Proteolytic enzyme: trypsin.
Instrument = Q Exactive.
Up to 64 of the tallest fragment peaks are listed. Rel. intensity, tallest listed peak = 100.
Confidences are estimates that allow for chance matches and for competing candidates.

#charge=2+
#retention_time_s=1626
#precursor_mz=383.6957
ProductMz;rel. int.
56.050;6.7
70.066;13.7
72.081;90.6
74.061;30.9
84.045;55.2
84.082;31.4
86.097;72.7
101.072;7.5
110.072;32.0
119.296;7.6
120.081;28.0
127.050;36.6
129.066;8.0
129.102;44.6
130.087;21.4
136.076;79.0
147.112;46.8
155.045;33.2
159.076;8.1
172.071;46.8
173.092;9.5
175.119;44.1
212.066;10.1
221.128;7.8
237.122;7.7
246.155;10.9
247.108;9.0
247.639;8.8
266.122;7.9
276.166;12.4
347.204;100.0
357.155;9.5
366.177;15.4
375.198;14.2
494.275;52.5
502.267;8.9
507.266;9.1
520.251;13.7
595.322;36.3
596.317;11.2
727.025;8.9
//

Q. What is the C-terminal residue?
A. It is arginine (R).

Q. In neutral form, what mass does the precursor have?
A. Multiplying (m/z − 1.00728) by 2 gives a neutral mass of 765.377 Da.

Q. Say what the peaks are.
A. y1 +R = 175.119; y2 +T = 276.166; y3 +A = 347.204; y4 +F = 494.275; y4²⁺ = 247.639; y5 +T = 595.322; b2 +GN = 172.071; b2-NH3 = 155.045; Imm-T = 74.061; Imm-F = 120.081

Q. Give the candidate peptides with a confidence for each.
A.
* GNTFATR | 0.99